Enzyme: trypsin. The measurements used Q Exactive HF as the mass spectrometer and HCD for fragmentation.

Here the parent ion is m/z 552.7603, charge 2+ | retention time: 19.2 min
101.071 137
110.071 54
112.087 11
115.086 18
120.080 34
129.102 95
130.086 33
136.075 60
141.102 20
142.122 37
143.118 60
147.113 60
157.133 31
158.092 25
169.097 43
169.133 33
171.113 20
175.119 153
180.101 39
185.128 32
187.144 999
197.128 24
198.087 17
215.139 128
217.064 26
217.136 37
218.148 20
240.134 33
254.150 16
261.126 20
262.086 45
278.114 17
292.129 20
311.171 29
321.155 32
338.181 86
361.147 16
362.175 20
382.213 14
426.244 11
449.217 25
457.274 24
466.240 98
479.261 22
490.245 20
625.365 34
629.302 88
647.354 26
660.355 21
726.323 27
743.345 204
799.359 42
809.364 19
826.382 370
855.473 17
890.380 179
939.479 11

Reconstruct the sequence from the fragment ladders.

Neutral mass 1103.506 Da (precursor m/z 552.7603, 2+).

With water plus a proton (19.018) as the starting point, the y ladder from the C-terminus reads:
y1 175.119: +156.101 = R
y2 338.181: +163.062 = Y
y3 466.240: +128.059 = Q
y4 629.302: +163.062 = Y
y5 743.345: +114.043 = N
y6 890.380: +147.035 = M(+15.99)
MH+ exceeds the last y ion by 214.13, corresponding to a gap that could be L/I + T

b fragments, read from the N-terminus, starting with one proton (1.007):
b2 215.139: +214.132 = a gap that could be L/I + T
b3 362.175: +147.036 = M(+15.99)

So far the sequence reads [214.132]M(ox)NYQYR, with masses in place of the unread parts.

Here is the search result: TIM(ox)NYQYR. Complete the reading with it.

214.132: TI, 214.132 by calculation
Whole peptide: calculated 1103.507 Da, measured 1103.506.

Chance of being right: 0.99
Identified fragments: 175.119 [y1+ +R]; 338.181 [y2+ +Y]; 466.240 [y3+ +Q]; 629.302 [y4+ +Y]; 743.345 [y5+ +N]; 890.380 [y6+ +M(ox)]; 215.139 [b2+ +TI]; 362.175 [b3+ +M(ox)]; 158.092 [y1-NH3+]; 321.155 [y2-NH3+]; 449.217 [y3-NH3+]; 726.323 [y5-NH3+]; 826.382 [y6-CH4SO+]; 197.128 [b2-H2O+]; 187.144 [a2+]; 261.126 [IM(ox) internal]; 262.086 [M(ox)N internal]; 278.114 [NY internal]; 292.129 [YQ internal]; 101.071 [imm Q]; 112.087 [imm R-NH3]; 136.075 [imm Y]